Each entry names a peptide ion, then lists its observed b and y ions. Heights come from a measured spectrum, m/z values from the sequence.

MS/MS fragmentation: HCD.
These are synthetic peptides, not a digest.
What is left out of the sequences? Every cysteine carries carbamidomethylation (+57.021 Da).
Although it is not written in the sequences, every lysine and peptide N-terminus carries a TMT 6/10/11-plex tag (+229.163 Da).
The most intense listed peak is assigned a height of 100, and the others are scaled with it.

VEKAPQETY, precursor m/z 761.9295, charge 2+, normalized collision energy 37
182.081	10	y1
283.129	8	y2
329.239	30	b1
443.792	59	b4^2
458.281	34	b2
492.318	12	b5^2
556.347	80	b6^2
620.869	100	b7^2
637.283	17	y5
671.393	31	b8^2
708.320	4	y6
815.539	23	b3
886.576	19	b4
1065.578	10	y7
1111.688	3	b6
1194.620	13	y8
1240.730	2	b7

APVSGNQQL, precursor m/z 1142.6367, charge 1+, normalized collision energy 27
260.160	2	y2
301.207	38	b1
388.219	2	y3
398.260	4	b2
497.328	35	b3
502.262	2	y4
559.283	1	y5
584.361	21	b4
641.382	9	b5
646.315	7	y6
755.425	21	b6
842.437	100	y8
883.484	32	b7
1011.542	39	b8

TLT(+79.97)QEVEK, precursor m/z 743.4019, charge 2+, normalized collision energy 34
331.218	84	b1
376.276	100	y1
444.302	55	b2
505.318	51	y2
604.387	58	y3
733.429	44	y4
861.488	59	y5
882.417	8	b5

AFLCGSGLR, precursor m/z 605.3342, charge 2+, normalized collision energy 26
175.119	100	y1
301.207	85	b1
345.224	5	y3
432.257	4	y4
448.276	46	b2
489.278	21	y5
561.360	45	b3
649.309	32	y6
721.390	36	b4
762.393	36	y7
778.412	22	b5
865.444	32	b6
909.461	80	y8
922.465	92	b7
1035.549	64	b8

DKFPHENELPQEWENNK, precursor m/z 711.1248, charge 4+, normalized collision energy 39
345.197	73	b1
351.731	20	b2^2
361.883	14	b5^3
376.276	100	y1
404.897	13	b6^3
425.265	68	b3^2
442.912	21	b7^3
473.792	21	b4^2
485.926	29	b8^3
490.319	50	y2
523.621	6	b9^3
542.321	61	b5^2
604.362	64	y3
606.843	41	b6^2
663.864	50	b7^2
702.455	13	b2
728.385	58	b8^2
733.404	29	y4
784.927	15	b9^2
849.523	17	b3
897.483	4	b11^2
919.484	6	y5
1083.635	3	b5

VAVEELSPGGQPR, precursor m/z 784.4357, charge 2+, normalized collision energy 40
175.119	19	y1
272.172	41	y2
329.239	91	b1
400.230	5	y3
400.276	100	b2
457.252	7	y4
499.344	43	b3
514.273	7	y5
611.326	47	y6
628.387	53	b4
698.358	26	y7
757.429	86	b5
811.442	45	y8
870.513	41	b6
940.485	36	y9
957.545	34	b7
1069.527	30	y10
1111.620	3	b9
1168.596	29	y11
1239.633	62	y12
1296.700	3	b11

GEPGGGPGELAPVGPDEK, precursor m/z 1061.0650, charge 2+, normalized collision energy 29
287.192	4	b1
376.276	16	y1
416.234	48	b2
505.318	41	y2
513.287	3	b3
570.308	6	b4
620.345	1	y3
627.330	10	b5
684.351	16	b6
717.398	17	y4
719.393	1	y12^2
774.419	44	y5
781.404	2	b7
838.426	4	b8
853.452	24	y16^2
873.488	4	y6
967.468	25	b9
970.541	100	y7
1041.578	24	y8
1080.552	29	b10
1151.589	70	b11
1154.662	15	y9
1248.642	2	b12
1283.704	2	y10
1340.726	2	y11
1347.711	20	b13
1404.732	9	b14
1437.779	11	y12
1494.800	6	y13
1551.822	5	y14
1608.843	2	y15
1616.812	17	b16
1705.896	27	y16
1745.854	6	b17

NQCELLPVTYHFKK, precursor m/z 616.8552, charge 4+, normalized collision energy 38
339.892	5	y4^3
344.213	5	b1
367.270	6	y2^2
376.276	15	y1
427.929	4	y6^3
440.805	23	y3^2
460.952	3	y7^3
472.272	18	b2
493.303	13	y8^3
509.334	35	y4^2
590.866	21	y5^2
632.302	13	b3
641.390	49	y6^2
690.924	16	y7^2
733.534	5	y2
739.450	100	y8^2
761.345	70	b4
795.992	5	y9^2
874.429	45	b5
880.602	8	y3
987.513	13	b6
1017.661	4	y4
1180.724	2	y5

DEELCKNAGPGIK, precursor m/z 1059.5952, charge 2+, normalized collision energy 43
345.197	63	b1
376.276	100	y1
474.240	47	b2
489.360	15	y2
546.381	10	y3
603.282	81	b3
617.331	2	b6^2
621.900	2	y8^2
643.434	52	y4
674.353	14	b7^2
700.456	47	y5
701.916	3	y9^2
709.871	4	b8^2
716.366	35	b4
738.382	8	b9^2
758.458	3	y10^2
771.493	19	y6
815.419	5	b11^2
876.397	18	b5
885.536	10	y7
1233.655	6	b6
1242.793	3	y8
1347.698	17	b7
1418.735	3	b8
1475.756	4	b9

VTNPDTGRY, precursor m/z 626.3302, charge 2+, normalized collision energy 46
182.081	10	y1
329.239	67	b1
338.182	6	y2
395.204	9	y3
430.286	45	b2
462.215	2	y8^2
496.251	100	y4
535.793	2	b8^2
544.329	90	b3
611.278	4	y5
641.382	4	b4
708.331	11	y6
756.409	28	b5
822.374	3	y7
857.457	2	b6
923.422	6	y8

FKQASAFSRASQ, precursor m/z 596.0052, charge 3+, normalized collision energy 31
147.076	44	y1
234.108	41	y2
367.752	55	b2^2
377.239	30	b1
431.781	79	b3^2
467.300	100	b4^2
510.816	58	b5^2
546.334	80	b6^2
548.279	17	y5
619.869	59	b7^2
663.385	33	b8^2
695.347	25	y6
705.389	62	y11^2
766.384	24	y7
820.470	10	b11^2
853.416	50	y8
924.453	22	y9
1052.512	17	y10

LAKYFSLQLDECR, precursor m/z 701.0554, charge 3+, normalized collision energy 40
175.119	62	y1
335.150	98	y2
343.254	66	b1
386.278	30	b3^2
414.291	24	b2
464.192	100	y3
467.810	31	b4^2
541.344	38	b5^2
579.219	15	y4
584.860	68	b6^2
641.402	31	b7^2
692.303	16	y5
705.431	45	b8^2
761.974	6	b9^2
771.549	6	b3
819.487	29	b10^2
820.362	15	y6
844.437	7	y11^2
879.956	17	y12^2
884.008	4	b11^2
933.446	14	y7
964.024	5	b12^2
1020.478	28	y8
1081.681	4	b5
1167.546	21	y9
1281.797	2	b7
1330.610	19	y10
1409.856	2	b8